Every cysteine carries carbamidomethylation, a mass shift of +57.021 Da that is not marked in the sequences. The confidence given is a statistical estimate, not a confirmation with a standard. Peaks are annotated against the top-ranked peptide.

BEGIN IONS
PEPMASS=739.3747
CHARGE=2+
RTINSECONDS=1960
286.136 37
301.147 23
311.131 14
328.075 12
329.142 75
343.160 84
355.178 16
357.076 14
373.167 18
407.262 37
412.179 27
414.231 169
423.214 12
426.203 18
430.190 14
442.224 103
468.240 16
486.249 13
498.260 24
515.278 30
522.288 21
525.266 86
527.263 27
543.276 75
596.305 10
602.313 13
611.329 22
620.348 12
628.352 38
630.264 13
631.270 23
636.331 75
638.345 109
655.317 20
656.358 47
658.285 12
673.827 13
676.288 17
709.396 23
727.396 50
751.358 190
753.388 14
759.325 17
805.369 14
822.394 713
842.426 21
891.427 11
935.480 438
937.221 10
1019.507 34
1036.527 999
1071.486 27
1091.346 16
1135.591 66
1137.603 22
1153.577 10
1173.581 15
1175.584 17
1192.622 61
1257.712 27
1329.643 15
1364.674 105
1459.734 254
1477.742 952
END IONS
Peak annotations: 407.262 -> y3 +FLK | 522.288 -> y4 +D | 636.331 -> y5 +N | 751.358 -> y6 +D | 822.394 -> y7 +A | 935.480 -> y8 +I | 468.240 -> y8++ | 1036.527 -> y9 +T | 1135.591 -> y10 +V | 1192.622 -> y11 +G | 1364.674 -> y13 +GD | 286.136 -> b3 +LGD | 343.160 -> b4 +G | 442.224 -> b5 +V | 543.276 -> b6 +T | 656.358 -> b7 +I | 727.396 -> b8 +A | 842.426 -> b9 +D | 1071.486 -> b11 +ND | 805.369 -> y7-NH3 | 1019.507 -> y9-NH3 | 1175.584 -> y11-NH3 | 673.827 -> y13-H2O++ | 525.266 -> b6-H2O | 638.345 -> b7-H2O | 709.396 -> b8-H2O | 414.231 -> a5 | 515.278 -> a6 | 1477.742 -> p | 329.142 -> internal GDGV | 373.167 -> internal DGVT
Leading candidate: LGDGVTIADNDFLK 99%
Mods: none
Backbone bonds with an ion: 10 of 13
From protein: Carboxylic ester hydrolase (PDIGIT_LOCUS9791, A0A9W4UKR8)
Position in protein: 428-441
Peptide ends: one end was not made by the enzyme
Residues the ladder does not order: G2-D3, F12-K14

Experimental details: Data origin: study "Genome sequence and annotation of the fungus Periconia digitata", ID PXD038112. Source species: Periconia digitata. The peptides come from proteins digested with trypsin. Instrument for these spectra: timsTOF Pro.